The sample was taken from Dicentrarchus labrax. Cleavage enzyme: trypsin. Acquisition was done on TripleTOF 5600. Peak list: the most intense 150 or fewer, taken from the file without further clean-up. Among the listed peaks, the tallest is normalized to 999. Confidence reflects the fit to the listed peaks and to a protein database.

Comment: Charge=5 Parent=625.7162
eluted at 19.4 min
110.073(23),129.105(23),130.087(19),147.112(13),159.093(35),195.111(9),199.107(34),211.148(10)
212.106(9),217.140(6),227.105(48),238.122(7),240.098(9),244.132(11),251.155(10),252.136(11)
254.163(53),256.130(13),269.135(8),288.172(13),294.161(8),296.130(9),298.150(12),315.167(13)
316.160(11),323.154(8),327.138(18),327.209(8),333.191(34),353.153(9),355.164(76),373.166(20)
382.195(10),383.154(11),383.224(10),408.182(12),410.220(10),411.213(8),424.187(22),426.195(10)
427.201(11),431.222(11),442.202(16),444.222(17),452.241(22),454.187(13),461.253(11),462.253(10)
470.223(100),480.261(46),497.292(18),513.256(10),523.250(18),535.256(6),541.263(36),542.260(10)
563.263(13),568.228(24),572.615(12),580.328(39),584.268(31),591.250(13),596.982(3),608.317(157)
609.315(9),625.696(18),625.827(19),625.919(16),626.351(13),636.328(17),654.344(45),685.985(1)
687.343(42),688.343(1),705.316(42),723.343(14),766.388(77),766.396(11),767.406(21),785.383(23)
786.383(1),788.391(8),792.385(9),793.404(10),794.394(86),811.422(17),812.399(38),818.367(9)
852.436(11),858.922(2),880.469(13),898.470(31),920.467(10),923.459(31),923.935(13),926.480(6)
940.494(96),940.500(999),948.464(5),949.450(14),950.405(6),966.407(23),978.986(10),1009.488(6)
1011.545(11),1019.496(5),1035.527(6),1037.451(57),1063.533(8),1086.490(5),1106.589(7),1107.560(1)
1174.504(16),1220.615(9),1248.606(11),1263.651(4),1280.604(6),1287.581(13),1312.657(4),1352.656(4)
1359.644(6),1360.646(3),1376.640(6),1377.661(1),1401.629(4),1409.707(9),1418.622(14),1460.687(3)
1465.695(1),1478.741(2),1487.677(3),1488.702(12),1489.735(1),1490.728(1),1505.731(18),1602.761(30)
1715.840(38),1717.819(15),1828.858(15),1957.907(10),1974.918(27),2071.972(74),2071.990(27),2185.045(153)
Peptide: IPEQSVIMLHAC(pam)AHNPTGVDPRPEQWK (90%)
Chemical formula: C137H214N40O40S2
Precursor error: +2.0 ppm
Matched intensity: 53%
Bonds covered: 10 of 26
Protein: Aspartate aminotransferase (LOC127351628, A0A8C4EX40)
Residues: 219-245
Taxon: Dicentrarchus labrax
Ion assignments:
147.112  y1
333.191  y2
461.253  y3
687.343  y5
940.500  y7
1312.657  y11
1409.707  y12
654.344  b6
898.470  b8
1011.545  b9
1715.840  b15
572.615  b15(3+)
2185.045  b20
130.087  y1-17
444.222  y3-17
1505.731  y13-18
636.328  b6-18
792.385  b14-18(2+)
948.464  b17-18(2+)
626.351  a6
199.107  int(PT)
256.130  int(PTG)
315.167  int(QSV)
454.187  int(HAC(pam)A)
470.223  int(PTGVD)
541.263  int(PEQSV)
608.317  int(PRPEQ)
794.394  int(PRPEQW)
110.073  immonium H
159.093  immonium W
688.343  y5 iso1